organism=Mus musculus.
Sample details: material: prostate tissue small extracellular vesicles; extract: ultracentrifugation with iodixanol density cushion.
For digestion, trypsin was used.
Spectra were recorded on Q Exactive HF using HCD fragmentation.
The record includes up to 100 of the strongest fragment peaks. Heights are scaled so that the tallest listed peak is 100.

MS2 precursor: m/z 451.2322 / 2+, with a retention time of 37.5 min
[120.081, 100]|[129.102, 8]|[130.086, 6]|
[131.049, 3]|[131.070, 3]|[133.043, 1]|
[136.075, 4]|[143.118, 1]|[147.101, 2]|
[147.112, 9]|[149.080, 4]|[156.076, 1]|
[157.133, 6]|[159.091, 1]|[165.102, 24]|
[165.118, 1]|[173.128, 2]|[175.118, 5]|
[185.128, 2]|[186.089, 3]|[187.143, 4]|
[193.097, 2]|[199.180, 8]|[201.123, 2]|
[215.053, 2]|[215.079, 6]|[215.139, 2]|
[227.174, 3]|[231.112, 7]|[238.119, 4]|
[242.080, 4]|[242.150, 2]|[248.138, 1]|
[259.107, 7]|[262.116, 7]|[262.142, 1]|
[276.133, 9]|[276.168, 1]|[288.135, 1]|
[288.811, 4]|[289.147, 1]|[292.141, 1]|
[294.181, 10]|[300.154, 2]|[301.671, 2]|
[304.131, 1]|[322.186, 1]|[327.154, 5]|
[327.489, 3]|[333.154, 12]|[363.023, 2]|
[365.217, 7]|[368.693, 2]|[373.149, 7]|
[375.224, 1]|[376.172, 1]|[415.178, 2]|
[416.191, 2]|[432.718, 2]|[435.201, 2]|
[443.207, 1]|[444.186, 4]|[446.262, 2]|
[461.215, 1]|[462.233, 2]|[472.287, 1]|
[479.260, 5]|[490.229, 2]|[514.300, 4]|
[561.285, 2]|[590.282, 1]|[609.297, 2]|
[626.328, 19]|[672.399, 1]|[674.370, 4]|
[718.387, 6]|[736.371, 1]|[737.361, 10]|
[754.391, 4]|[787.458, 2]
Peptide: FQFNAFK
Assignment confidence: 99%
Next best: none found
Error: +0.5 ppm | Share of listed intensity explained: 54% | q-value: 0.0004 | Species: Mus musculus | Measured neutral mass: 900.450 Da | Stretches of unproven order: none
Peak annotations: 147.11 y1 +K, 294.18 y2 +F, 365.22 y3 +A, 479.26 y4 +N, 626.33 y5 +F, 754.39 y6 +Q, 276.13 b2 +FQ, 129.10 y1-H2O, 130.09 y1-NH3, 276.17 y2-H2O, 462.23 y4-NH3, 609.30 y5-NH3, 737.36 y6-NH3, 259.11 b2-NH3, 248.14 a2, 262.12 int FN, 333.15 int FNA, 461.22 int QFNA, 120.08 imm. F